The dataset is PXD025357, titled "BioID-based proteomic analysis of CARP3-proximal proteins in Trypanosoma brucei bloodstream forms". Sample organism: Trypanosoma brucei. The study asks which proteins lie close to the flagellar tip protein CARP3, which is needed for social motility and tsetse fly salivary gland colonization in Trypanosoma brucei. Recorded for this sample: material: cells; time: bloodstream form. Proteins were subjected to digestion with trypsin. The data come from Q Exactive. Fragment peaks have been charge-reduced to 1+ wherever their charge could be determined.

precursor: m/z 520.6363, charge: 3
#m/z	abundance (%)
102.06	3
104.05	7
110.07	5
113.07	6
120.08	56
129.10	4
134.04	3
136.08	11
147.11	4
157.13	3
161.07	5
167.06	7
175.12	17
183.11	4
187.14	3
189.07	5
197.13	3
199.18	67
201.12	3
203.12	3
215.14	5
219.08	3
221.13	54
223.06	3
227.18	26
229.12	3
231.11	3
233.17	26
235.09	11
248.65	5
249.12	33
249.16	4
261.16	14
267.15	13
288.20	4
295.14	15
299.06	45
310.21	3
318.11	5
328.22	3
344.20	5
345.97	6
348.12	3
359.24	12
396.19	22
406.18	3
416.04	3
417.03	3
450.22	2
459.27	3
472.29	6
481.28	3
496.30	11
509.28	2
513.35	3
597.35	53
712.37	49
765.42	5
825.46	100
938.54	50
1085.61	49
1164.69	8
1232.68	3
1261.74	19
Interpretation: LLTFFILDTHALR, near certain
Formula: C75H118N18O18
Precursor mass error: -0.1 ppm
Intensity explained: 77%
Bond coverage: 11 of 12
Precursor neutral mass: 1558.887 Da
Order not fixed by the main ion series: none
Peak labels: y1 175.12 | y2 288.20 | y3 359.24 | y4 496.30 | y4^2 248.65 | y5 597.35 | y6 712.37 | y7 825.46 | y8 938.54 | y9 1085.61 | y10 1232.68 | b2 227.18 | b3 328.22 | b3-H2O 310.21 | a2 199.18 | LT-CO internal 187.14 | LT-H2O internal 197.13 | LD-CO internal 201.12 | LT internal 215.14 | TF-CO internal 221.13 | LD internal 229.12 | TF-H2O internal 231.11 | FI-CO internal 233.17 | TF internal 249.12 | FI internal 261.16 | FF-CO internal 267.15 | FF internal 295.14 | TFF internal 396.19 | LTFF internal 509.28 | imm(H) 110.07 | imm(F) 120.08